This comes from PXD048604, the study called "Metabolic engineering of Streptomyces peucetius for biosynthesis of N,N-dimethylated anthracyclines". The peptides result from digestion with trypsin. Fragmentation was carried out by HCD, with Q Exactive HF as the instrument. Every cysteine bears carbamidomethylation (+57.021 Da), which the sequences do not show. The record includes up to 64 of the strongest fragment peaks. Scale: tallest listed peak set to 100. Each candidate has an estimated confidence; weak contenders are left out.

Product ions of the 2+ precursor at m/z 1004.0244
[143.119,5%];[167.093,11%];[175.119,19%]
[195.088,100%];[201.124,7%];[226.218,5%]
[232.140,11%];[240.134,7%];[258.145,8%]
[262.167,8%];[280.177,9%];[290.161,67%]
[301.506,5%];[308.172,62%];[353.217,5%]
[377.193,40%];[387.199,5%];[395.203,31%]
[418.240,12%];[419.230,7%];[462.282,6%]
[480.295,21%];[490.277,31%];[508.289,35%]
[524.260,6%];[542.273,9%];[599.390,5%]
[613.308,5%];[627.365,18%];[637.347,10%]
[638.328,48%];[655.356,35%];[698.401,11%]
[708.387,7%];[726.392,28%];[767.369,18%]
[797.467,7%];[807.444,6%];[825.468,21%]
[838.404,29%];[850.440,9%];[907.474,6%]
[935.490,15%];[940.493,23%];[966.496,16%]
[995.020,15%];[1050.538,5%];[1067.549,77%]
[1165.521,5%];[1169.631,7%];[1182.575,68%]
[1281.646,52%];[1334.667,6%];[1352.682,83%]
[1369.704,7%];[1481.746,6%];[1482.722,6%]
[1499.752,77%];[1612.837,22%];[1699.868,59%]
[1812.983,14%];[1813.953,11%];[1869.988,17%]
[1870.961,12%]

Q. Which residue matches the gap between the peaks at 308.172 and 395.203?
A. A residue mass of 87.032, that of serine (S), matches the observed gap of 87.031.

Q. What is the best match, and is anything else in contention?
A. HGISLFAVDTKAEGYSVGR [99%]

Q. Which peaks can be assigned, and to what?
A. 175.119 = y_1+, 232.140 = y_2+, 418.240 = y_4+, 638.328 = y_6+, 767.369 = y_7+, 838.404 = y_8+, 966.496 = y_9+, 1067.549 = y_10+, 1182.575 = y_11+, 1281.646 = y_12+, 1352.682 = y_13+, 1499.752 = y_14+, 1612.837 = y_15+, 1699.868 = y_16+, 850.440 = y_16++, 1869.988 = y_18+, 935.490 = y_18++, 195.088 = b_2+, 308.172 = b_3+, 395.203 = b_4+, 508.289 = b_5+, 655.356 = b_6+, 726.392 = b_7+, 825.468 = b_8+, 940.493 = b_9+, 1169.631 = b_11+, 1369.704 = b_13+, 1334.667 = y_13-H2O+, 1481.746 = y_14-H2O+, 1482.722 = y_14-NH3+, 290.161 = b_3-H2O+, 377.193 = b_4-H2O+, 490.277 = b_5-H2O+, 637.347 = b_6-H2O+, 708.387 = b_7-H2O+, 807.444 = b_8-H2O+, 167.093 = a_2+, 280.177 = a_3+, 480.295 = a_5+, 627.365 = a_6+, 698.401 = a_7+, 797.467 = a_8+, 995.020 = prec-H2O++, 201.124 = int IS, 240.134 = int GIS-H2O, 258.145 = int GIS, 419.230 = int SLFA

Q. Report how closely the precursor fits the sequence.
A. m/z calculated: 1004.0183. Resulting error: +6.0 ppm.

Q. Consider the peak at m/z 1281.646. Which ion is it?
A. The signal at m/z 1281.646 corresponds to y_12+, namely the last 12 residues (VDTKAEGYSVGR), charge 1+.

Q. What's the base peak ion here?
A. m/z 195.088 is labelled b_2+, which refers to the first 2 residues (HG), charge 1+.

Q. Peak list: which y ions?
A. y1, y2, y4, y6, y7, y8, y9, y10, y11, y12, y13, y14, y15, y16 and y18.